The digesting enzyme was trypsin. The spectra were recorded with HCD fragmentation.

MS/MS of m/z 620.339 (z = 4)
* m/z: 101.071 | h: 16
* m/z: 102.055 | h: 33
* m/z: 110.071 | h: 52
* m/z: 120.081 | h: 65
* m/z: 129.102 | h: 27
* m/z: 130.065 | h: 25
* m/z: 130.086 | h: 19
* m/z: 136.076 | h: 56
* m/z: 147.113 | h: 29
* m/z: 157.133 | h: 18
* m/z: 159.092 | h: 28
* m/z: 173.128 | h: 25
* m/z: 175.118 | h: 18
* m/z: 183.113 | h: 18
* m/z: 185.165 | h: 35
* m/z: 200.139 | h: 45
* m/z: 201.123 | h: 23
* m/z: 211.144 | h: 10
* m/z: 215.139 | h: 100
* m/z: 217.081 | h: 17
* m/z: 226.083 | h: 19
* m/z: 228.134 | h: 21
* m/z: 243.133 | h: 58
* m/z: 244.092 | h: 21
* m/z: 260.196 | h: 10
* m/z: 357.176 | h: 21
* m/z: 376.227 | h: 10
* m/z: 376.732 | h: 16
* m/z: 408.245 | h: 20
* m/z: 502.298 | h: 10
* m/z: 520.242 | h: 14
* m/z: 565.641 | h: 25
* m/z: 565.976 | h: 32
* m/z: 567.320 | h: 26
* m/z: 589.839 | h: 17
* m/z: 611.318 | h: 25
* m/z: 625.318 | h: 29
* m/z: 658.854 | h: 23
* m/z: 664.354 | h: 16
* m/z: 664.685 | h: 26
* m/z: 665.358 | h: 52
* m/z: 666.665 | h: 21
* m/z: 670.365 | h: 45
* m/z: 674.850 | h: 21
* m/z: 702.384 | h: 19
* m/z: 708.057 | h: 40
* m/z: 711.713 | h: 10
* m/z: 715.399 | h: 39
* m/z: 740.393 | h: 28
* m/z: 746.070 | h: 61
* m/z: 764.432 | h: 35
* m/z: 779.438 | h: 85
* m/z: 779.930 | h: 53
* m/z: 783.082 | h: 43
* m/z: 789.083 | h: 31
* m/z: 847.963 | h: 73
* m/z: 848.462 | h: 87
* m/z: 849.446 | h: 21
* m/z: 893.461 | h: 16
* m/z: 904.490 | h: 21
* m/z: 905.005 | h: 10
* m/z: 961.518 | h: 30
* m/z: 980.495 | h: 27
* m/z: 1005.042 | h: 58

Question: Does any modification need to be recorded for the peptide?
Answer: No, there is none to report.

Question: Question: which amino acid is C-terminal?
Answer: R, arginine.

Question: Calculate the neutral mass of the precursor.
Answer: It comes to 2477.327 Da, via (m/z − 1.00728) × 4.

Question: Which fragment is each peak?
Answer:
y1 +R	175.118
y7²⁺	408.245
y11²⁺	658.854
y12²⁺ +L	715.399
y13²⁺ +Q	779.438
y14²⁺ +H	847.963
y14³⁺	565.641
y15²⁺ +L	904.490
y16²⁺ +N	961.518
y17²⁺ +S	1005.042
y17³⁺	670.365
y18³⁺ +L	708.057
y19³⁺ +N	746.070
y20³⁺ +E	789.083
b2 +IE	243.133
b3 +N	357.176
a2	215.139
Imm-Q	101.071
Imm-E	102.055
Imm-H	110.071
y14³⁺ M+1	565.976
y14²⁺ M+1	848.462

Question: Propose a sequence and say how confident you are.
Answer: IENLSNLHQLQMLELGSNRIR
ID confidence: confident

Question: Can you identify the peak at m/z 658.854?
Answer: m/z 658.854 is assigned as y11²⁺, that is, the last 11 residues (QMLELGSNRIR), charge 2+.

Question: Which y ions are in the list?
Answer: y1, y7, y11, y12, y13, y14, y15, y16, y17, y18, y19 and y20.

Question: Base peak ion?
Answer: That peak, m/z 215.139, is a2: the first 2 residues (IE), charge 1+, minus CO.

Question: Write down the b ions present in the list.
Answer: b2 and b3.